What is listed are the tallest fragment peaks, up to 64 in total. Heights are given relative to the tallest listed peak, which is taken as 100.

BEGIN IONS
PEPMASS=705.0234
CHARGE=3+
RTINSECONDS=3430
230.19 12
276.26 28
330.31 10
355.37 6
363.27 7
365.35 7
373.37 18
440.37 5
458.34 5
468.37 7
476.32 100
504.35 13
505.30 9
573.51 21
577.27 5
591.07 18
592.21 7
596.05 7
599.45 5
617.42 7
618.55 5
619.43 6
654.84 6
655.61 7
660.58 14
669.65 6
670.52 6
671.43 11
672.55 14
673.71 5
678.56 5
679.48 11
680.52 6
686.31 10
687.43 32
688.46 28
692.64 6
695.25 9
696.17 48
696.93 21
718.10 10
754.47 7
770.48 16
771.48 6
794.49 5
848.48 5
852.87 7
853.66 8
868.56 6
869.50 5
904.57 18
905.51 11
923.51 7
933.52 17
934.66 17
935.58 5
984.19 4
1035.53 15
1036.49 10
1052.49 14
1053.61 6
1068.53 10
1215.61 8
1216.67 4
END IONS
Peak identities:
- y10++, 591.07
- b9+, 933.52
- b8+, 770.48
- y9-NH3+, 1035.53
- y11++, 672.55
- y9+, 1052.49
- b12++, 660.58
- b7+, 671.43
- y6+, 679.48
- y9-NH3+ isotope, 1036.49
- b13++, 718.10
- b11++, 596.05
- y8+, 923.51
- b16++, 852.87
- y9+ isotope, 1053.61
- y6+ isotope, 680.52
- b8+ isotope, 771.48
- b9-H2O++, 458.34
- y7+, 794.49
- b18++, 984.19
ID: RGAVSAEVYKEEDAAQYVK (prob. 99%)
Molecular formula: C92H145N25O32
Observed mass: 2112.048 Da
Stretches of unproven order: R1-E7, A14-Q16, Y17-V18

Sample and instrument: Origin (species): Magallana gigas. Recorded for this sample: material: gill mitochondria; extract: phosphoprotein-enriched mitochondrial proteins. The digesting enzyme was trypsin. Ion dissociation was performed by CID. Expect fragment mass errors of up to 0.5 m/z.